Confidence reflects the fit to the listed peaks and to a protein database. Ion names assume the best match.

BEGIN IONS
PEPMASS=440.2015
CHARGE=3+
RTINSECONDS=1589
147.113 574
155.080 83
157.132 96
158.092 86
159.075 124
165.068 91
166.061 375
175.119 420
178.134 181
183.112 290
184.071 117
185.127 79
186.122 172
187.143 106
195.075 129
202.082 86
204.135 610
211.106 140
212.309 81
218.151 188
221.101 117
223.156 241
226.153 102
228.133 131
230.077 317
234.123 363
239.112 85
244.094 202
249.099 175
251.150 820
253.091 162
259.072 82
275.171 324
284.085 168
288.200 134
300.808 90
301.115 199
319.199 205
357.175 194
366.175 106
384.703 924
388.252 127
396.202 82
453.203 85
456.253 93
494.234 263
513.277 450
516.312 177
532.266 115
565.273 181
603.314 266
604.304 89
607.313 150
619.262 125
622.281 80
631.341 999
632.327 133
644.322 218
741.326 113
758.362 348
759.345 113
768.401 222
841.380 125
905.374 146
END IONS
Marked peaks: 147.11 y1 +K; 218.15 y2 +A; 319.20 y3 +T; 456.25 y4 +H; 513.28 y5 +G; 644.32 y6 +M; 758.36 y7 +N; 453.20 y8²⁺ +M(ox); 228.13 b2 +IN; 741.33 y7-NH3; 211.11 b2-NH3
Top candidate: INDAM(ox)NMGHTAK 99%
Mass error: +1.6 ppm; Explained intensity: 18%; Bonds covered: 9 of 11; Order taken from the database: I1-N2, D3-A4

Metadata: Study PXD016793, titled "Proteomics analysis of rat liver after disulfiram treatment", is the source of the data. The sample analysed here came from Rattus norvegicus. The sample: strain: Sprague-Dawley; material: liver; treatment: disulfiram; dose: 100 mg/kg body weight; medium: standard diet; time: 12 weeks. Proteins were proteolysed with trypsin. For these measurements the instrument was Q Exactive and fragmentation was done by HCD.